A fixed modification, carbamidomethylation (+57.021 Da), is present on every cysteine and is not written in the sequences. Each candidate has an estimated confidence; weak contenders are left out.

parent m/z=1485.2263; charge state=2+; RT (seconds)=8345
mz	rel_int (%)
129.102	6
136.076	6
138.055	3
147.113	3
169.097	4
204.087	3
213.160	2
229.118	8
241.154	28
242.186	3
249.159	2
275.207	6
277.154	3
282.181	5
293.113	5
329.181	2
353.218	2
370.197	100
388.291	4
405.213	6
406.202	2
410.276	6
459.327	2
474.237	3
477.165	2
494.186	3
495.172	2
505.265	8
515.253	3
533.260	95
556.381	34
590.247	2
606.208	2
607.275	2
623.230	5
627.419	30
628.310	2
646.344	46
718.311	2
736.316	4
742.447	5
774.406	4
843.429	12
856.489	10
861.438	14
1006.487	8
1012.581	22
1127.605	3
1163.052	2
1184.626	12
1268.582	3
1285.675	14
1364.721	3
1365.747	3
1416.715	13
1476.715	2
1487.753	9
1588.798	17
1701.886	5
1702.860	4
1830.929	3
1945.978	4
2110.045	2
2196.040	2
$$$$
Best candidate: (+27.99)-IVEYLQSYDEITAMTGDGVNDAPALKK
ID confidence: high
Alternative assignments: none found
PTMs: formylation on the N-terminus; Monoisotopic mass: 2968.4376 Da; Error: +0.2 ppm; Bond coverage: 23 of 26; Organism: Mus musculus
Fragment assignments:
- y1-18, 129.102
- imm Y, 136.076
- y1, 147.113
- internal-AP, 169.097
- a2, 213.160
- internal-VE, 229.118
- b2, 241.154
- internal-LK, 242.186
- internal-YL-28, 249.159
- y2, 275.207
- internal-YL, 277.154
- internal-PAL, 282.181
- internal-EY, 293.113
- internal-LQS, 329.181
- internal-APAL, 353.218
- b3, 370.197
- y3, 388.291
- internal-YLQ, 405.213
- internal-PALK, 410.276
- y4, 459.327
- internal-QSYD, 494.186
- internal-SYDE, 495.172
- a4, 505.265
- b4-18, 515.253
- b4, 533.260
- y5, 556.381
- y6, 627.419
- b5, 646.344
- y7, 742.447
- b6, 774.406
- b7-18, 843.429
- y8, 856.489
- b7, 861.438
- b8-18, 1006.487
- y10, 1012.581
- y11, 1127.605
- y12, 1184.626
- y13, 1285.675
- y14, 1416.715
- parent-17^2+, 1476.715
- y15, 1487.753
- y16, 1588.798
- y17, 1701.886
- y18, 1830.929
- y21, 2196.040

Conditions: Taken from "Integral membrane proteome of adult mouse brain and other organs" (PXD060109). Sample: Mus musculus. Sample conditions: genotype: wild type; material: skeletal muscle; extract: integral membrane fraction (carbonate-extracted); time: adult. enzyme=trypsin.